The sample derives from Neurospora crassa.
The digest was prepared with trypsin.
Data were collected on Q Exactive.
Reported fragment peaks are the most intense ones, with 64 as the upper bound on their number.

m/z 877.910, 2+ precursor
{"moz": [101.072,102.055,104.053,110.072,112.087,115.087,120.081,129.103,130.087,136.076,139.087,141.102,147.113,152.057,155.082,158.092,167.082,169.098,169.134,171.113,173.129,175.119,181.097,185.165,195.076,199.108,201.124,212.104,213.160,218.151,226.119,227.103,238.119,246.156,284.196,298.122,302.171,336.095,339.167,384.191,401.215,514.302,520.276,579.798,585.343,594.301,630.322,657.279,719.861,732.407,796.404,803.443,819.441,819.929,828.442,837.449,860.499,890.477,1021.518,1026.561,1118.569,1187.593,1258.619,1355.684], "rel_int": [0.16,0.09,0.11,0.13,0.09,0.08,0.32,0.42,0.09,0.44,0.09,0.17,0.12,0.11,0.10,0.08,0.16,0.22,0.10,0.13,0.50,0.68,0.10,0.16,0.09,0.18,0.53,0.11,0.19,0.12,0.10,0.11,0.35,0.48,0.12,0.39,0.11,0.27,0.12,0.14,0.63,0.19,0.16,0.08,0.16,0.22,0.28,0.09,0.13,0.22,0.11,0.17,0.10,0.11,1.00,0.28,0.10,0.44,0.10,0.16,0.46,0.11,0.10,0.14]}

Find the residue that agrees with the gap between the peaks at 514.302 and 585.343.
They sit 71.041 apart, and that matches alanine (A) (residue mass 71.037).

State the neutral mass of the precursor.
Using (m/z − 1.00728) × 2, the mass is 1753.805 Da.

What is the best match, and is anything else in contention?
TVTPAS[Phospho]PMSAFALPER (confidence 99%)

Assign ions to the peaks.
102.055 = immonium E; 104.053 = immonium M; 112.087 = immonium R-17; 120.081 = immonium F; 158.092 = y1-17; 173.129 = a2; 175.119 = y1; 201.124 = b2; 302.171 = b3; 336.095 = internal-PAS[Phospho]; 384.191 = y3-17; 401.215 = y3; 514.302 = y4; 585.343 = y5; 594.301 = y11-98(2+); 732.407 = y6; 803.443 = y7; 890.477 = y8; 1021.518 = y9; 1118.569 = y10; 1187.593 = y11-98; 1258.619 = y12-98; 1355.684 = y13-98

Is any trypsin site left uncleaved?
No site was missed.

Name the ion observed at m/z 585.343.
The ion at m/z 585.343 is y5, corresponding to the last 5 residues (ALPER), charge 1+.